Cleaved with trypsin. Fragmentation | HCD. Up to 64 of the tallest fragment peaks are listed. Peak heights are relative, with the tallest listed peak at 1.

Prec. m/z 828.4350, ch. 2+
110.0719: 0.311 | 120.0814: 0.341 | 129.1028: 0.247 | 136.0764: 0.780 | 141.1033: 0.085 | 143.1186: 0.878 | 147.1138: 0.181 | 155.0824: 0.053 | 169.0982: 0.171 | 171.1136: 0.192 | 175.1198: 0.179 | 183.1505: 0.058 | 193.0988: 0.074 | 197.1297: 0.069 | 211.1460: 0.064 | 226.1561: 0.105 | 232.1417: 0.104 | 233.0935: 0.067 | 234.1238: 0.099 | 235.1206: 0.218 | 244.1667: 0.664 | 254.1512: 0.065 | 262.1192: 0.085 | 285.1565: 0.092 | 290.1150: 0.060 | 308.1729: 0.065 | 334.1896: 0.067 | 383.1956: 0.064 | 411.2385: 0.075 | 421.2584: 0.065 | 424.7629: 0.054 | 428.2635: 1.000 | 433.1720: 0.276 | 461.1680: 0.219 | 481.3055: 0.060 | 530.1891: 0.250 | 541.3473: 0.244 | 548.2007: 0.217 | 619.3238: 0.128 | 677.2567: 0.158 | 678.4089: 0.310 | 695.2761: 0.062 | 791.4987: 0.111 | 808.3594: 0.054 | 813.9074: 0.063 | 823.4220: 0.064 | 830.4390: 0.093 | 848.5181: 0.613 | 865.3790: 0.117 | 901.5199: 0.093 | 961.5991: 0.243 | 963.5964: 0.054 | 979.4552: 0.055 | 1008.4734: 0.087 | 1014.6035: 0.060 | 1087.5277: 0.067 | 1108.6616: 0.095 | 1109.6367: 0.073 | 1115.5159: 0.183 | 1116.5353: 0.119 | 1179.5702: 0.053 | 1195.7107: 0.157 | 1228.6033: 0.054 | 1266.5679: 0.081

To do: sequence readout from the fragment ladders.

The precursor ion at m/z 828.4350 carries charge 2+, so its neutral mass is 1654.855 Da.

In the y series, reading runs from the C-terminus and begins at water plus a proton (19.018):
y1 175.1198: +156.1020 = R
y2 232.1417: +57.0219 = G
y4 428.2635: +196.1218 = a gap that could be P + V
y5 541.3473: +113.0838 = L/I
y6 678.4089: +137.0616 = H
y7 791.4987: +113.0898 = L/I
y8 848.5181: +57.0194 = G
y9 961.5991: +113.0810 = L/I
y10 1108.6616: +147.0625 = F
y11 1195.7107: +87.0491 = S
The gap from the last y ion to the whole peptide (MH+) is 460.15, which corresponds to an open gap

From a start of one proton (1.007), the b ions read from the N-terminal end:
b 461.1680: +460.1607 = an open gap
b 548.2007: +87.0327 = S
b 695.2761: +147.0754 = F
b 808.3594: +113.0833 = L/I
b 865.3790: +57.0196 = G
b 1115.5159: +250.1369 = a gap that could be H + L/I
b 1228.6033: +113.0874 = L/I

That gives [gap 460.1607]SFLGLHL[gap 196.1218]GR; these steps do not settle the rest. Read L as L or I.

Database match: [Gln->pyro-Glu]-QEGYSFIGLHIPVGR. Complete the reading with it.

460.1607 = [Gln->pyro-Glu]-QEGY (calculated 460.159)
196.1218 = PV (calculated 196.121)
The peptide's calculated mass is 1654.847 Da.

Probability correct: 0.90
Annotated peaks: y4 (428.2635) | IG-CO internal (143.1186) | immonium Y (136.0764) | y8 (848.5181) | immonium F (120.0814) | immonium H (110.0719) | y6 (678.4089) | a4 (433.1720) | b5-H2O (530.1891) | y5 (541.3473) | y9 (961.5991) | b4 (461.1680) | b5 (548.2007) | IG internal (171.1136) | b10 (1115.5159) | y1 (175.1198) | b6-H2O (677.2567) | y11 (1195.7107) | b8 (865.3790) | y7 (791.4987) | y2 (232.1417) | y10 (1108.6616) | y4-NH3 (411.2385) | PV internal (197.1297) | a10 (1087.5277) | PVG internal (254.1512) | GLH internal (308.1729) | IGLH internal (421.2584) | IP internal (211.1460) | b6 (695.2761) | y9^2+ (481.3055) | IP-CO internal (183.1505) | y8^2+ (424.7629) | b7 (808.3594) | b11 (1228.6033)